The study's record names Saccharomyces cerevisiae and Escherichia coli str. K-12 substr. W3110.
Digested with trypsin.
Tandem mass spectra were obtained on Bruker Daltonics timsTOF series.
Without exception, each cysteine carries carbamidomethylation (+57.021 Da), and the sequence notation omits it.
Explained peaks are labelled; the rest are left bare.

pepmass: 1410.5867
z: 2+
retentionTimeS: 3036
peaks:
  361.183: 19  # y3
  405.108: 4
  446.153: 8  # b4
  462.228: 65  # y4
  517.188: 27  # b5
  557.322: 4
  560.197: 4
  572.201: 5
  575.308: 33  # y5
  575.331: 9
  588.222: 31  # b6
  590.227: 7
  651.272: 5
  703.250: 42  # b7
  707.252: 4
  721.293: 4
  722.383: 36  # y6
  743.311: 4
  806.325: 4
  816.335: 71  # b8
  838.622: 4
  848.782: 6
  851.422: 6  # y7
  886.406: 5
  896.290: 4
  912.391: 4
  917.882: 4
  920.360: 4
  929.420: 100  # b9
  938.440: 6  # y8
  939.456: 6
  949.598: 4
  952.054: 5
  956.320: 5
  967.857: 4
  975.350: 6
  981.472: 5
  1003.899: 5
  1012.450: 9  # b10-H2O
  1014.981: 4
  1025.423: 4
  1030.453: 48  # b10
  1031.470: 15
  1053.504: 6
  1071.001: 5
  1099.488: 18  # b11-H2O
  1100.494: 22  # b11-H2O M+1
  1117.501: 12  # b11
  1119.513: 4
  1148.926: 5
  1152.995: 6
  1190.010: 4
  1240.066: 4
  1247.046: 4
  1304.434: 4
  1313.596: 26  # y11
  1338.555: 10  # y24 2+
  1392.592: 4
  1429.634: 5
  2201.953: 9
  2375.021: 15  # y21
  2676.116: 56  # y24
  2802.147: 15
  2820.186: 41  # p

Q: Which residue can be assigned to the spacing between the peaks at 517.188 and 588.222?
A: With a residue mass of 71.037, alanine (A) matches the gap of 71.034.

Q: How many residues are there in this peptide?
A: 25 residues in total.

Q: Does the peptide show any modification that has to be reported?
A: Yes, the peptide has carbamylation on the N-terminus.

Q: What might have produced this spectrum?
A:
* (+43.01)-TDADAADLITSDCDPYDSEFITGER 90%